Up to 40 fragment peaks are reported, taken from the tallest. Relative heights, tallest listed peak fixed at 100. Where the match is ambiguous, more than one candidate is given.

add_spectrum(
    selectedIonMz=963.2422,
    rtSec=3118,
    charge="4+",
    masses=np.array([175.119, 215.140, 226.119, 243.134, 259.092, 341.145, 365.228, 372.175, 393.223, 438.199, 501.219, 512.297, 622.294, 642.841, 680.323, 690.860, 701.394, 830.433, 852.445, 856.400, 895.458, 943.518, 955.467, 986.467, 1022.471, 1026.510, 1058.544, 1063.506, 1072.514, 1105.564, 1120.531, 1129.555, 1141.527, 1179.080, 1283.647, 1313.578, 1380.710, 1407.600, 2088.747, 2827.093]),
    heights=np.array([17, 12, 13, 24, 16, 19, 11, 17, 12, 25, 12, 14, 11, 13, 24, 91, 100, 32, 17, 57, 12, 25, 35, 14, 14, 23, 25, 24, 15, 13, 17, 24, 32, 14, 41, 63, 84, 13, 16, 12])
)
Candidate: VVGHFISEHVEN(+0.98)AGVHSGDATLVLPPQDLEPTTVQR - very weak; or VVGHFISEHVENAGVHSGDATLVLPPQDLEPTTVQR at M+1 - very weak
Observed mass: 3848.940 Da
Peak identities for the leading candidate: 701.394 (y6); 690.860 (y12²⁺); 1380.710 (y12); 1283.647 (y11); 830.433 (y7); 438.199 (internal PPQD); 943.518 (y8); 1058.544 (y9); 1129.555 (b22²⁺); 243.134 (internal LE); 680.323 (internal PPQDLE); 341.145 (internal PQD); 1120.531 (b22-H2O²⁺); 175.119 (y1); 1179.080 (b23²⁺); 1022.471 (b20²⁺); 1105.564 (b10); 226.119 (internal PQ); 215.140 (internal TL); 393.223 (b4); 365.228 (a4)

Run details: The sample comes from Madurella mycetomatis. Sample details: strain: MM55; material: mycelia; treatment: iron limitation; time: 7 days; medium: iron-deplete yeast nitrogen base with glucose and glutamine, pH 6.5; extract: SDS lysate, FASP tryptic digest. For digestion, trypsin was used. Peptides were fragmented with HCD and the spectra were recorded on Q Exactive.